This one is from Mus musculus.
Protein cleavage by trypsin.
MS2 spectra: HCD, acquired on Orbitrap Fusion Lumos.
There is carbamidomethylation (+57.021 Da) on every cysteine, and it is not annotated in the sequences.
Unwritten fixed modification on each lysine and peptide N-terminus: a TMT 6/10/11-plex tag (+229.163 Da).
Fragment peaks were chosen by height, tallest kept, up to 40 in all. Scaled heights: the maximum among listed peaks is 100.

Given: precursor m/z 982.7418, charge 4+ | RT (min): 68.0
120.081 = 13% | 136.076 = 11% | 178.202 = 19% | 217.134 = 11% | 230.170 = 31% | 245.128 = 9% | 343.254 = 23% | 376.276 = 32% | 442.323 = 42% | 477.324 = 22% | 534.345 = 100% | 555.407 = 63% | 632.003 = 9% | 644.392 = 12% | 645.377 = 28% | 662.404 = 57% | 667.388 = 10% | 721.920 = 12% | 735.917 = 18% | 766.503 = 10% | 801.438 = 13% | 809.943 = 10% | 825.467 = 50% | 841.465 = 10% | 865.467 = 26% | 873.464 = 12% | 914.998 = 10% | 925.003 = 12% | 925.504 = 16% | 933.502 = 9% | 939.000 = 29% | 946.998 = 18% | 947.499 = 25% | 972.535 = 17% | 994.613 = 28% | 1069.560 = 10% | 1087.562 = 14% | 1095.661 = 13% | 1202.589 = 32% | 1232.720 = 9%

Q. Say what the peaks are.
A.
534.345,y3
555.407,b3
662.404,y4
825.467,y5
442.323,b2
376.276,y1
1202.589,y8
230.170,cleaved tag
939.000,b15++
645.377,y4-NH3
994.613,b8
865.467,b14++
343.254,b1
477.324,y2
735.917,b12++
972.535,y6
1087.562,y7
120.081,Imm-F
1095.661,b9
801.438,b13++
644.392,y4-H2O
136.076,Imm-Y
217.134,internal-FP-CO
667.388,b11++
1069.560,y7-H2O
766.503,b6
1232.720,b10
245.128,internal-FP

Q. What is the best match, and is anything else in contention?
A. LVLPGGIDTHTHMQFPFM(ox)GSQSVDDFYQGTK
P(correct): 95%
Alternative assignments: none in contention